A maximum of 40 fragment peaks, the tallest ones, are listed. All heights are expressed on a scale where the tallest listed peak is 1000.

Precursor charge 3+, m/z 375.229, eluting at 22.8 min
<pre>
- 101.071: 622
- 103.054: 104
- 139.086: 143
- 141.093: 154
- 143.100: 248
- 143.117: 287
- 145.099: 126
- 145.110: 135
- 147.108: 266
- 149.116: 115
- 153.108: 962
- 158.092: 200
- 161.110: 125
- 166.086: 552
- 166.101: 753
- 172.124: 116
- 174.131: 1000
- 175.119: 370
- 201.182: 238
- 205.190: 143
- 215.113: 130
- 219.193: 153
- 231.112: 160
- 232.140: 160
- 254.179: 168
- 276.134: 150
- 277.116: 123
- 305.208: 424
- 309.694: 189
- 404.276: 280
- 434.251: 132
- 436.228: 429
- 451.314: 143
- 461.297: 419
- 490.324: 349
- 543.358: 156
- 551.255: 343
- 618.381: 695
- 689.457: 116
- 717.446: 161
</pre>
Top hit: K[iTRAQ8plex]GQVIQF
Confidence: tentative
Also possible: none
Neutral mass: 1122.665 Da
What each peak is: Q immonium = 101.071; y1+ = 166.086; y2-NH3+ = 277.116; whole tag = 305.208; b3++ = 309.694; b2+ = 490.324; b3+ = 618.381; a4+ = 689.457; b4+ = 717.446

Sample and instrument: The protease here was trypsin. Instrument = Q Exactive.